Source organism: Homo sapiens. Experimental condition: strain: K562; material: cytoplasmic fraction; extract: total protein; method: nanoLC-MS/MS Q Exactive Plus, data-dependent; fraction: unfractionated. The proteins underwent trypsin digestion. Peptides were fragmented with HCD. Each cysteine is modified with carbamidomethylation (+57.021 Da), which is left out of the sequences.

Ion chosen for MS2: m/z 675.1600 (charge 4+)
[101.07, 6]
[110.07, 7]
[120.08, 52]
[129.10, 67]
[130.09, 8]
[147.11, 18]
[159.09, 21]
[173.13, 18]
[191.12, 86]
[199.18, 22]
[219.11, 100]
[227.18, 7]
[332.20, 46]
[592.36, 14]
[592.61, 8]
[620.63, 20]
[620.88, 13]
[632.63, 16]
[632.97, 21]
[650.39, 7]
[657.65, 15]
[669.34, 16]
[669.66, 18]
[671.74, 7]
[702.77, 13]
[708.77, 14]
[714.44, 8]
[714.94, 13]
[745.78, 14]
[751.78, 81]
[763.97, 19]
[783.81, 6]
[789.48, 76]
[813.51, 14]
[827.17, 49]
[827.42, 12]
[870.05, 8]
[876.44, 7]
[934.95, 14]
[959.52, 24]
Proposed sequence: AFLIEEQKIVVKVLKAQAQSQKAK
How sure: 90%
Competing matches: none in contention
Modifications: none
Chemical formula: C123H213N33O34
Mass error: +5.8 ppm
Bond coverage: 11 of 23
Protein match: Large ribosomal subunit protein eL34 (RPL34, P49207)
Residues: 94-117
Order not shown by the fragments: A1-F2, E6-K8, V13-K15, A16-A23
Identified fragments: 219.11 = b2 | 191.12 = a2 | 751.78 = y20^3+ | 789.48 = y21^3+ | 129.10 = y1-H2O | 120.08 = Imm-F | 827.17 = y22^3+ | 332.20 = b3 | 959.52 = b8 | 199.18 = internal-LI-CO | 620.63 = y22^4+ | 763.97 = y14^2+ | 147.11 = y1 | 813.51 = y15^2+ | 708.77 = y19^3+ | 592.36 = y21^4+ | 620.88 = y22^4+ 13C | 714.94 = y13^2+ 13C | 870.05 = b15^2+ | 130.09 = y1-NH3 | 592.61 = y21^4+ 13C | 714.44 = y13^2+ | 650.39 = y12^2+ | 227.18 = internal-LI | 101.07 = Imm-Q